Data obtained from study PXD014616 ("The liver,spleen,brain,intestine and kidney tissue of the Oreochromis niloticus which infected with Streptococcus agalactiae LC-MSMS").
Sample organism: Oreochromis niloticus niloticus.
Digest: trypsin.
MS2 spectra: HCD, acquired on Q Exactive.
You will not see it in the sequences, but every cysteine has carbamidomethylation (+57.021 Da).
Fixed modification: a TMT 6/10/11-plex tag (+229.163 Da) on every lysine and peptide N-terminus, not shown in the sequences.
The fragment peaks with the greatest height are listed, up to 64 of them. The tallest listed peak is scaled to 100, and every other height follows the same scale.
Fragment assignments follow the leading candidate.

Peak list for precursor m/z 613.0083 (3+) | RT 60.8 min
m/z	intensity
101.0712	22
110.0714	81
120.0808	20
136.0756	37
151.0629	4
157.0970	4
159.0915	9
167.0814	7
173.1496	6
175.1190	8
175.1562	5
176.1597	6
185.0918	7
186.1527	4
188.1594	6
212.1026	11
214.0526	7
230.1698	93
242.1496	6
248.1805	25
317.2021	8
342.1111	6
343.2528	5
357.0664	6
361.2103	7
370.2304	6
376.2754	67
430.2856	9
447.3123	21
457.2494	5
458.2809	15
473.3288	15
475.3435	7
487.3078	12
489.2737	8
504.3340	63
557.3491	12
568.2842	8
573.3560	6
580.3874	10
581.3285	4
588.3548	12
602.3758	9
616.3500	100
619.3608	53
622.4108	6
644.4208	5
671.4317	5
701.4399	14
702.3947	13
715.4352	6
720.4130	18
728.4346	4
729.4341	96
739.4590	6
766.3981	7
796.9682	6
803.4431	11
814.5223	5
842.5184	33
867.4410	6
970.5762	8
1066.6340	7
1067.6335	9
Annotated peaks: 101.0712 is imm(Q); 230.1698 is intact tag; 242.1496 is int(IQ); 317.2021 is b1; 376.2754 is y1; 430.2856 is b2; 447.3123 is y2; 487.3078 is b3; 504.3340 is y3; 588.3548 is a4; 616.3500 is b4; 619.3608 is y4; 701.4399 is a5; 702.3947 is y5-CH4SO; 729.4341 is b5; 766.3981 is y5; 803.4431 is y6-CH4SO; 814.5223 is a6; 842.5184 is b6; 867.4410 is y6; 970.5762 is b7
Peptide call: SLGELIQTM[+15.9949]N[+0.9840]GAK
Assignment confidence: near certain
Close rivals: none in contention
PTMs: oxidation on M9 and deamidation on N10; Monoisotopic mass: 1836.0068 Da; Bonds covered: 12 of 12; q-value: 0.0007; Precursor neutral mass: 1836.003 Da